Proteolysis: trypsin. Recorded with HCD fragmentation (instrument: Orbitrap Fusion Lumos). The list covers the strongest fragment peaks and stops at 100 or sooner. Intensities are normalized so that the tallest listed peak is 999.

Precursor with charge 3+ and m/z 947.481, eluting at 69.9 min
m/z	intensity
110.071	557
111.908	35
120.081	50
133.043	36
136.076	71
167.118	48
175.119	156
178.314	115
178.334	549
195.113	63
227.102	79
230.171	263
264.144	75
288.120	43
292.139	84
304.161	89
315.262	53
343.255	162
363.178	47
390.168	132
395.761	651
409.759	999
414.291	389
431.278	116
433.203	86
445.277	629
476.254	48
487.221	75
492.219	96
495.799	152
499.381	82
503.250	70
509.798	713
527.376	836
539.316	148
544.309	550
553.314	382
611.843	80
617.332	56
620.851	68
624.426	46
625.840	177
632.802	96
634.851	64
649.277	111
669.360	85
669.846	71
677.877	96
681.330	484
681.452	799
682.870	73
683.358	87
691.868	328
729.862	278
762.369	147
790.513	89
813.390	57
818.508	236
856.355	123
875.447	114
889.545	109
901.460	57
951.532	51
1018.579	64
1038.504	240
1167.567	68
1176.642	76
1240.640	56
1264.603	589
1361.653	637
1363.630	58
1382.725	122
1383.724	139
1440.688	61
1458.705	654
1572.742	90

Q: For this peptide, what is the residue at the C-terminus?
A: That is arginine (R).

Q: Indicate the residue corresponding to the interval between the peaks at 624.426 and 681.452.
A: Difference 57.026, in line with glycine (G) (residue mass 57.021).

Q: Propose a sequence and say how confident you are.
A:
1. (+229.16)-LALPGHAESYNPPPEYLLSEEER, probability 99%

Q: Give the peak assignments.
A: b6²⁺ = 409.759, b3 = 527.376, b5 = 681.452, b8²⁺ = 509.798, y12 = 1458.705, y11 = 1361.653, b7²⁺ = 445.277, y10 = 1264.603, immonium H = 110.071, b9-H2O²⁺ = 544.309, y11²⁺ = 681.330, b2 = 414.291, b9²⁺ = 553.314, b11²⁺ = 691.868, y12²⁺ = 729.862, whole tag = 230.171, y8 = 1038.504, b6 = 818.508, b10-H2O²⁺ = 625.840, b1 = 343.255, y1 = 175.119, y6 = 762.369, b11+i = 1383.724, int(PEY) = 390.168, b11 = 1382.725, y7 = 875.447, y5 = 649.277, b7 = 889.545, y10²⁺ = 632.802, int(PGHAE) = 492.219, y13 = 1572.742, y2 = 304.161, a6 = 790.513, b11-NH3²⁺ = 683.358, y3 = 433.203, int(PGH) = 292.139, a3 = 499.381, int(PE) = 227.102, int(PPEY) = 487.221, b11-H2O²⁺ = 682.870, immonium Y = 136.076, int(PEYL) = 503.250, y9 = 1167.567, b10²⁺ = 634.851, b8 = 1018.579, int(PP) = 195.113, y12-H2O = 1440.688, a1 = 315.262, int(PP-CO) = 167.118, int(PGHA) = 363.178, b4 = 624.426, int(AES) = 288.120

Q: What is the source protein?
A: Ribosome biogenesis protein BOP1 (BOP1, Q14137), residues 305 to 327.

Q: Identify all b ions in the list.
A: b1, b2, b3, b4, b5, b6, b7, b8, b9, b10 and b11.

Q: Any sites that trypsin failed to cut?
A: Missed cleavages: none.

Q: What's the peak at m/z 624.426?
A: The ion at m/z 624.426 is b4, corresponding to the first 4 residues (LALP), charge 1+.